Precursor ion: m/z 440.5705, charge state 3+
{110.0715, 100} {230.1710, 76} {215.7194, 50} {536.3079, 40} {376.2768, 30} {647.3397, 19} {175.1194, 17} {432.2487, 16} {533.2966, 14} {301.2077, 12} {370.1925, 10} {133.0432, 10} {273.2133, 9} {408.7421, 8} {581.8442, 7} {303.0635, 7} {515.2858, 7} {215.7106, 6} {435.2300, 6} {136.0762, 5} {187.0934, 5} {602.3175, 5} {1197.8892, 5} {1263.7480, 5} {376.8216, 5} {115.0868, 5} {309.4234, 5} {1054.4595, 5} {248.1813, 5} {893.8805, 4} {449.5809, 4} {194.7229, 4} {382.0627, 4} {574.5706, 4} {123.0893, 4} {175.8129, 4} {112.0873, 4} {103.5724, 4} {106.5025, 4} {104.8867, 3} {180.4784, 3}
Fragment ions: 376.2768 is y1 +K[+229.1629] | 536.3079 is y2 +C[+57.0215] | 301.2077 is b1 +[+229.1629]-A | 432.2487 is b2 +M | 533.2966 is b3 +T | 647.3397 is b4 +N | 515.2858 is b3-H2O | 273.2133 is a1 | 110.0715 is imm. H | 133.0432 is imm. C(cam) | 230.1710 is cleaved tag
Candidate: [+229.1629]-AMTNHC[+57.0215]K[+229.1629]
Conf.: high, 99%
Mods: a TMT 6/10/11-plex tag on the N-terminus, carbamidomethylation on C6 and a TMT 6/10/11-plex tag on K7
Theoretical neutral mass: 1318.6892 Da
Intensity explained: 62%
Bond coverage: 6 of 6
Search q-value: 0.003
Species: Homo sapiens
Measured neutral mass: 1318.690 Da
Residues the ladder does not order: none

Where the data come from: The origin of the sample is Homo sapiens. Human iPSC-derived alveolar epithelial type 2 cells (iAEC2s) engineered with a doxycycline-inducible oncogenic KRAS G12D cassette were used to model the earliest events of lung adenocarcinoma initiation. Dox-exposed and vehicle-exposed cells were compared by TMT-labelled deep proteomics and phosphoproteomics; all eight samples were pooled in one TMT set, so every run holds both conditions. The enzyme used for digestion was trypsin. Mass spectrometer: Q Exactive HF-X. Peaks come from MaxQuant's processed lists, in which most multiply charged fragments are given as 1+.